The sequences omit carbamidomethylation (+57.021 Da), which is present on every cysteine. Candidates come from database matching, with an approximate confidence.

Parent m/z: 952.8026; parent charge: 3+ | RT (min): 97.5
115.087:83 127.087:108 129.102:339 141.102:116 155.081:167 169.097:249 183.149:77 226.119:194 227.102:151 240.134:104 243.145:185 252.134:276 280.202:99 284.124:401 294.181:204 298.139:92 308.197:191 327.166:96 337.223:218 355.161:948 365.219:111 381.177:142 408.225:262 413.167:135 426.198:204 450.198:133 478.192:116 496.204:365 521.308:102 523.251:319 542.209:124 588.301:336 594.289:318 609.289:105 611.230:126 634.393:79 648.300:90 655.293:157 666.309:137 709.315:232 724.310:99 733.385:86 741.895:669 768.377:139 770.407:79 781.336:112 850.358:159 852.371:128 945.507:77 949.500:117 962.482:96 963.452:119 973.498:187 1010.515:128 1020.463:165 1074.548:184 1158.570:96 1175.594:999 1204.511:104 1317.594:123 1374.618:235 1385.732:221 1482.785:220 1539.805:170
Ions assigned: 294.181 = y2 | 408.225 = y3 | 521.308 = y4 | 634.393 = y5 | 949.500 = y8 | 1175.594 = y10 | 588.301 = y10^2 | 1385.732 = y12 | 1482.785 = y13 | 741.895 = y13^2 | 1539.805 = y14 | 770.407 = y14^2 | 1074.548 = y20^2 | 284.124 = b3 | 355.161 = b4 | 523.251 = b6 | 594.289 = b7 | 709.315 = b8 | 1204.511 = b13 | 1317.594 = b14 | 1374.618 = b15 | 1158.570 = y10-NH3 | 733.385 = y13-NH3^2 | 327.166 = a4 | 127.087 = internal PG-CO | 141.102 = internal PA-CO | 155.081 = internal PG | 169.097 = internal PA | 227.102 = internal PE | 240.134 = internal APA | 243.145 = internal NK | 252.134 = internal PGP | 298.139 = internal PEA | 308.197 = internal PPI | 365.219 = internal IGPP | 381.177 = internal DPAP | 413.167 = internal PEAD | 496.204 = internal PGPED | 542.209 = internal PEADE | 609.289 = internal PGPEDI | 655.293 = internal PEADEL
Leading candidate: ADPAPAADPGPEDIGPPIPEADELLNKF - high, 98%
PTMs: none
Chemical formula: C128H194N30O44
Monoisotopic mass: 2855.3865 Da
Error: -0.2 ppm
Explained intensity: 74%
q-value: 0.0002
Source protein: AP-2 complex subunit alpha-1 (AP2A1, O95782)
Residues: 720-747
Order not shown by the fragments: A1-P3, P5-A6, P9-D13, P17-I18, P19-E20, A21-E23, K27-F28

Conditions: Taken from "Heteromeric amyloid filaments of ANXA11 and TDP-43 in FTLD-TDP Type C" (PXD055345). Organism(s): Homo sapiens. The sample: material: prefrontal cortex, sarkosyl-insoluble filament extract; clinical group: FTLD-TDP type C; extract: sarkosyl-insoluble, chymotrypsin digest; fraction: 3. Digestion was done with chymotrypsin. Mass spectrometer: Q Exactive Plus. Fragmentation method: HCD.